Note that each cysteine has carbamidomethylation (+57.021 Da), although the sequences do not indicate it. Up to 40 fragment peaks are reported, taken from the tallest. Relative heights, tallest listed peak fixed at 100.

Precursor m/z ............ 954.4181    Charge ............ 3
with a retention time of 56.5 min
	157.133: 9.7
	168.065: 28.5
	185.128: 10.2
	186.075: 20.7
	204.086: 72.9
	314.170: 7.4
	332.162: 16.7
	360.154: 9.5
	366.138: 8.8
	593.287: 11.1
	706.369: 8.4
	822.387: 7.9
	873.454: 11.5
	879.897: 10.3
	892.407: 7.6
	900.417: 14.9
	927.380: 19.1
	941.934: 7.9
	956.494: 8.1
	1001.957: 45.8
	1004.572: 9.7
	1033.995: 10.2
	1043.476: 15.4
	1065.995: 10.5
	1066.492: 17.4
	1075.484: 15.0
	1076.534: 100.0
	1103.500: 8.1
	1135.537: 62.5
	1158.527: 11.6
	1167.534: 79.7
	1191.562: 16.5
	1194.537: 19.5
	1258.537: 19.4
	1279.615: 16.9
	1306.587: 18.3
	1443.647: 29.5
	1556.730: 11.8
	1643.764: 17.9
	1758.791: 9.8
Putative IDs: {"ALM(+15.99)PFDSLHDDPCLLTNR, glycosylated (about 730 Da of glycan, composition uncertain)": "probable"}
Observed mass: 2860.232 Da
Ion assignments:
- a2, 157.133
- ox HexNAc-2H2O, 168.065
- b2, 185.128
- ox HexNAc-H2O, 186.075
- ox HexNAc, 204.086
- b3, 332.162
- internal PFD, 360.154
- ox HexHexNAc, 366.138
- y7, 873.454
- y15 2+, 900.417
- Y0 2+, 1065.995
- Y0 2+ isotope, 1066.492
- y9, 1103.500
- Y1 2+, 1167.534
- b11-CH4SO, 1194.537
- b11, 1258.537

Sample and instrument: The sample originates from Mus musculus. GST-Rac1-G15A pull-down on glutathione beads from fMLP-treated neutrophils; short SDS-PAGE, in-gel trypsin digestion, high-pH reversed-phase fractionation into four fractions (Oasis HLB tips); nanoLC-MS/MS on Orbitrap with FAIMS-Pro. Sample details: material: neutrophils; treatment: fMLP; bait GST-Rac1-G15A; extract: GST-Rac1-G15A pull-down, high-pH reversed-phase fractions. The digestion used trypsin. Spectra were acquired by HCD fragmentation; the instrument was Orbitrap Fusion Lumos.